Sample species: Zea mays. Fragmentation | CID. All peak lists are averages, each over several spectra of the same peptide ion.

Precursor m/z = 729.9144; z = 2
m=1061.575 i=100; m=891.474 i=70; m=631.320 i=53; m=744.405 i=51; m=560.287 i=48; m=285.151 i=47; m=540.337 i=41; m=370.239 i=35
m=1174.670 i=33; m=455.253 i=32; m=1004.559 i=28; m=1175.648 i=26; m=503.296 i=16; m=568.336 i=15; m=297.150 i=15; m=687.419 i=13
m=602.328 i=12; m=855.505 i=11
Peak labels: 285.151: b4 | 455.253: b6 | 540.337: a7 | 560.287: y5 | 568.336: b7 | 631.320: y6 | 744.405: y7 | 891.474: y8 | 1004.559: y9 | 1061.575: y10 | 1174.670: y11
First choice: GGGILGLFLAGWAAR
Posterior probability: 0.99
Calculated mass: 1457.8143 Da | Share of listed intensity explained: 80% | Backbone bonds with an ion: 7 of 14